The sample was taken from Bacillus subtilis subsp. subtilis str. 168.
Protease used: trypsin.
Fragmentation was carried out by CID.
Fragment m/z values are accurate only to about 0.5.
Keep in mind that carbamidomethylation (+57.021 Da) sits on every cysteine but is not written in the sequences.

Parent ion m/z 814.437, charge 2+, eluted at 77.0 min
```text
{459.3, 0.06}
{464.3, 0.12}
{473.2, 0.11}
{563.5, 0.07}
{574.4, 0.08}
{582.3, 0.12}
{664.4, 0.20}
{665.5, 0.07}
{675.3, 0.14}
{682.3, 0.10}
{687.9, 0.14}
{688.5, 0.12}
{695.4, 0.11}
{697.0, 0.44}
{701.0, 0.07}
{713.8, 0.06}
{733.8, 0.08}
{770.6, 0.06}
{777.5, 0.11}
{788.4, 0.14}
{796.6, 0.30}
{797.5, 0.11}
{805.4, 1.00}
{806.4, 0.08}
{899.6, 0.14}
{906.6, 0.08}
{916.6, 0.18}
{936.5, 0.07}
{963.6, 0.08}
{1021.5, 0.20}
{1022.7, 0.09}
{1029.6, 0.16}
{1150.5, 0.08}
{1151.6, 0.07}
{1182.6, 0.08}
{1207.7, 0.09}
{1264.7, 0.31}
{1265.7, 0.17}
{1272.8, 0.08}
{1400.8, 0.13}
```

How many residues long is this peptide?
Length: 16 residues.

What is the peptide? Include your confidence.
QVGAGGEIQLTDAIQK (0.99)

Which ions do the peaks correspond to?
{"parent-H2O++": 805.4, "y8+": 916.6, "y9+": 1029.6, "y6+": 675.3, "y8-NH3+": 899.6, "y7+": 788.4, "y14+": 1400.8, "b7-NH3+": 582.3, "b8-NH3+": 695.4, "y5+": 574.4, "y12+": 1272.8, "y14++": 701.0, "b10-NH3+": 936.5, "y4+": 459.3}

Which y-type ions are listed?
y4, y5, y6, y7, y8, y9, y12 and y14.

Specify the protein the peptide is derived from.
UTP--glucose-1-phosphate uridylyltransferase (gtaB, Q05852), residues 221 to 236; it is shared, with other genes numbering 1.

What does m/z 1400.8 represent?
The peak at m/z 1400.8 belongs to y14+, i.e. the last 14 residues (GAGGEIQLTDAIQK), charge 1+.

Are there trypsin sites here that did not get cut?
No missed sites.